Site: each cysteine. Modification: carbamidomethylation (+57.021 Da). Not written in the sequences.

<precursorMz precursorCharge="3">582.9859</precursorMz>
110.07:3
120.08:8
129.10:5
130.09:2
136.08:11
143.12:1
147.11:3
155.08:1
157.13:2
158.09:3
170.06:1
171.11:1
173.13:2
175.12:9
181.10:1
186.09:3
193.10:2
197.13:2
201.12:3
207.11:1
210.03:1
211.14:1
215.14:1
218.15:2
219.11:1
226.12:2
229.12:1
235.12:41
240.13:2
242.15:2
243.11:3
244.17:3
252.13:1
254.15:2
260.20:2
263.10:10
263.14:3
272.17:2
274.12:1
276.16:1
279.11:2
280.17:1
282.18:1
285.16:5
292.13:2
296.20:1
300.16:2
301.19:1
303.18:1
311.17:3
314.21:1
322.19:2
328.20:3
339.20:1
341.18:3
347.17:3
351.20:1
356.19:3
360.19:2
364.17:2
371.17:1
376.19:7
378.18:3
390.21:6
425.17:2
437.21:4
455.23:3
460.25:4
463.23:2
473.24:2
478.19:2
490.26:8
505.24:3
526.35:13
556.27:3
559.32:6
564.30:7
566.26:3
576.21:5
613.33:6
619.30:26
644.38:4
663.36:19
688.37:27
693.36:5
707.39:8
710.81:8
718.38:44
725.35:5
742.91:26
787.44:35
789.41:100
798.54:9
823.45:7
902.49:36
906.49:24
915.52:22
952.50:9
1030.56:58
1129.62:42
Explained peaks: 175.12 y1+ | 347.17 y3+ | 460.25 y4+ | 559.32 y5+ | 280.17 y5++ | 688.37 y6+ | 787.44 y7+ | 915.52 y8+ | 1030.56 y9+ | 1129.62 y10+ | 707.39 y13++ | 742.91 y14++ | 263.14 b2+ | 505.24 b5+ | 158.09 y1-NH3+ | 243.11 int ANG | 285.16 int VAN | 356.19 int ANGL | 136.08 imm(Y)
Plausible peptides: {"YVANGLVDKVEVLGDR": "secure, 99%"}
Modifications: none; Protein: AFG3 ATPase family protein (BN1205_046720, B9QFU9); Species: Toxoplasma gondii; Neutral mass: 1745.936 Da; Order not fixed by the main ion series: Y1-V2, N4-G5, G14-D15

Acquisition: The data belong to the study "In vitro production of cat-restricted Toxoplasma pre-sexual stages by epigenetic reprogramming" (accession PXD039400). Species in the dataset: Homo sapiens and Toxoplasma gondii RH. Sample conditions: strain: RH AP2XII-1 mAID / AP2XI-2 mAID; material: infected human foreskin fibroblast cells; genotype: AP2XII-1 and AP2XI-2 conditional double knockdown (auxin-inducible degron); treatment: indole-3-acetic acid (AP2 depletion); time: 48 h; medium: DMEM with 10% fetal bovine serum. The digesting enzyme was trypsin. Mass spectrometer used: Q Exactive HF.